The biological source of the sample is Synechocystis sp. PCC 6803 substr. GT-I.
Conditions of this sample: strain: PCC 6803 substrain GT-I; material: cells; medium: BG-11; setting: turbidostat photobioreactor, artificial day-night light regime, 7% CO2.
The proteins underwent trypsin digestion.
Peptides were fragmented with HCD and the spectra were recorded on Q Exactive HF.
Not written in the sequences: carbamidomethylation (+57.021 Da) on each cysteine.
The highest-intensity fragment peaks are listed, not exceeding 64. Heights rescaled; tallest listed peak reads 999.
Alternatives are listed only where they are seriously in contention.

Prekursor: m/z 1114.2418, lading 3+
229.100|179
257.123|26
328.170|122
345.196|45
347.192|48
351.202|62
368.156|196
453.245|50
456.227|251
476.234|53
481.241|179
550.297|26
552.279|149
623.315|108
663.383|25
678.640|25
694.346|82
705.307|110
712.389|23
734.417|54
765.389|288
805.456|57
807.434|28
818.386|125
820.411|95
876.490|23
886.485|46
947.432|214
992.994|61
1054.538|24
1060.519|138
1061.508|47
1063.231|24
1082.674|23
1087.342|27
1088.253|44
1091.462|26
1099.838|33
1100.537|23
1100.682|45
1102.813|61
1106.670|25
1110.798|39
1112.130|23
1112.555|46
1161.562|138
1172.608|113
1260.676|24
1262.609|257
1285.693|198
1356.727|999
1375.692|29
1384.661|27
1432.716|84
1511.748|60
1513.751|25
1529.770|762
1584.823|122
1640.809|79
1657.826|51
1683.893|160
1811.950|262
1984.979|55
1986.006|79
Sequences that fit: {"(-17.03)-QAGQLAAALLDHLAPMVQPGITTLELNDEAEK": 0.99}
PTMs: cyclisation to pyroglutamate on the N-terminus | Precursor mass error: +0.5 ppm | Explained intensity: 85% | Backbone bonds with an ion: 22 of 31 | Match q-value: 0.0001 | Protein match: Methionine aminopeptidase A (slr0918, P53579) | Organism: Synechocystis sp. | Precursor neutral mass: 3339.704 Da
Identified fragments: 1356.727 b14, 1529.770 y14, 765.389 y14^2, 1811.950 b18, 1262.609 y11, 456.227 internal PMVQ, 947.432 y8, 1285.693 b13, 368.156 b4, 229.100 internal PM, 481.241 b5, 1683.893 b17, 552.279 b6, 1060.519 y9, 1161.562 y10, 818.386 y7, 328.170 internal PMV, 1584.823 b16, 1172.608 b12, 705.307 y6, 623.315 b7, 820.411 y15-H2O^2, 1432.716 y13, 694.346 b8, 1640.809 y15-NH3, 992.994 y18^2, 1511.748 y14-H2O, 1984.979 y18, 476.234 y4, 1657.826 y15, 453.245 a5, 347.192 y3, 1375.692 y12, 807.434 b9, 257.123 internal AGQ